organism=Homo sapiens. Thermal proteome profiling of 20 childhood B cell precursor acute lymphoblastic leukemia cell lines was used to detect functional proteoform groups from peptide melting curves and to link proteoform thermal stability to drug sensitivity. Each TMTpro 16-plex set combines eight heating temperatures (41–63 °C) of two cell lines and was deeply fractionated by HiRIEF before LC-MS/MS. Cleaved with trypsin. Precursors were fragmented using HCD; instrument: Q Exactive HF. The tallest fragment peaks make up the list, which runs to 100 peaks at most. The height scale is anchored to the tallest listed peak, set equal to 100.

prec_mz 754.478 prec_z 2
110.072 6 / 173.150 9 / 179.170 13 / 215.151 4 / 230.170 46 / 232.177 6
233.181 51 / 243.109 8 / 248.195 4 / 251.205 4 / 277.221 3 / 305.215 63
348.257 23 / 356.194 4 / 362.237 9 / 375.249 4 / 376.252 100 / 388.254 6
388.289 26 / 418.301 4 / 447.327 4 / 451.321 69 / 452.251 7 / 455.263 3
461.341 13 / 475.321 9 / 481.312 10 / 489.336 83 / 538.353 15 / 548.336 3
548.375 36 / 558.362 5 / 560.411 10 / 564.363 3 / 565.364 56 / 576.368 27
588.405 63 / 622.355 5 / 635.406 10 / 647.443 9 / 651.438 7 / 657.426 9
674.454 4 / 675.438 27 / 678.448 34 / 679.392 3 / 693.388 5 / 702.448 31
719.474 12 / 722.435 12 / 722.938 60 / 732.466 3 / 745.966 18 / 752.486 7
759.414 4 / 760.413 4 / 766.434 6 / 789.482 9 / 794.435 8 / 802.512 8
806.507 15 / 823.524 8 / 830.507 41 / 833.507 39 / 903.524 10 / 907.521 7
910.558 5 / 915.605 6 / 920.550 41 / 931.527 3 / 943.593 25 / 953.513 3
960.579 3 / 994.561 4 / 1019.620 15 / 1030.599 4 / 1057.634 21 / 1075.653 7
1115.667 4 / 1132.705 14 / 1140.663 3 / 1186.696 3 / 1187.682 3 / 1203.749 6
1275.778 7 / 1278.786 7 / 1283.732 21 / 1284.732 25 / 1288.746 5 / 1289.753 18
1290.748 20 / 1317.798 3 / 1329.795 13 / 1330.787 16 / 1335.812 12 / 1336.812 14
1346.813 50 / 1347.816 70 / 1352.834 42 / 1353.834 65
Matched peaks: 451.321 -> y_1, 565.364 -> y_2, 678.448 -> y_3, 806.507 -> y_4, 920.550 -> y_5, 1019.620 -> y_6, 1132.705 -> y_7, 376.252 -> b_1, 489.336 -> b_2, 588.405 -> b_3, 702.448 -> b_4, 830.507 -> b_5, 943.593 -> b_6, 1057.634 -> b_7, 548.336 -> y_2-NH3, 789.482 -> y_4-NH3, 903.524 -> y_5-NH3, 1115.667 -> y_7-NH3, 348.257 -> a_1, 461.341 -> a_2, 560.411 -> a_3, 674.454 -> a_4, 802.512 -> a_5, 745.966 -> prec-NH3^2+, 356.194 -> internal-NQL, 455.263 -> internal-LVNQ, 305.215 -> intact tag
Candidates, best first: {"(+304.21)-ALVNQLNK(+304.21)": "near certain"}
Modified residues: a TMTpro tag on the N-terminus and a TMTpro tag on K8; Calculated monoisotopic mass: 1506.9379 Da; Intensity explained: 44%; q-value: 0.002; Organism: Homo sapiens; Observed mass: 1506.941 Da; Cleavage: one end was not made by the enzyme